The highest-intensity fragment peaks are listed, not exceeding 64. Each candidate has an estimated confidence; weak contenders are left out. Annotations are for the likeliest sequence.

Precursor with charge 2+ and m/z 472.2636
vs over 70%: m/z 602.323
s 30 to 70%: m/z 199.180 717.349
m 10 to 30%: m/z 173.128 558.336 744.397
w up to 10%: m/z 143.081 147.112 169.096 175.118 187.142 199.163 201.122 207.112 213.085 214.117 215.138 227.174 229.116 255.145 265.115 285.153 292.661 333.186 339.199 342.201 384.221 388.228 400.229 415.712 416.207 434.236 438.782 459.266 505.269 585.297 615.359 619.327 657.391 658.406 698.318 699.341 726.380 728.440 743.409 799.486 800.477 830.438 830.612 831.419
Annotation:
169.096: PA internal
175.118: y(1)
199.180: a(2)
201.122: ID-CO internal
213.085: DP internal
227.174: b(2)
229.116: ID internal
292.661: y(6)-H2O²⁺
333.186: y(3)
342.201: b(3)
434.236: y(4)
505.269: y(5)
585.297: y(6)-NH3
602.323: y(6)
699.341: y(7)-H2O
717.349: y(7)
830.438: y(8)
Peptide call: IIDPATSAR
Reliability: confident
Mods: none | Formula: C40H70N12O14 | Share of listed intensity explained: 68% | Cleavages seen: 7 of 8 | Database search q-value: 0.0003 | Source protein: Plectin (PLEC, Q15149) | Protein positions: 3204-3212 | Protein's organism: Homo sapiens | Neutral mass: 942.513 Da | Peptide ends: one end was not made by the enzyme | Order not fixed by the main ion series: S7-A8

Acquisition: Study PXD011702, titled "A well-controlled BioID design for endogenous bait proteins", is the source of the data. Origin (species): Homo sapiens. HCT116 cells, doxorubicin 1 µM and biotin 50 µM for 24 h, RIPA lysis, streptavidin bead enrichment of biotinylated proteins, on-bead trypsin digestion, label-free LC-MS/MS on Q Exactive (HCD). The sample: strain: HCT116; material: cells; treatment: doxorubicin and biotin; dose: doxorubicin 1 µM; biotin 50 µM; time: 24 h; medium: McCoy's 5A with dialyzed FBS; extract: streptavidin enrichment of biotinylated proteins. Cleavage enzyme: trypsin. Recorded on Q Exactive. Fragment peaks have been charge-reduced to 1+ wherever their charge could be determined.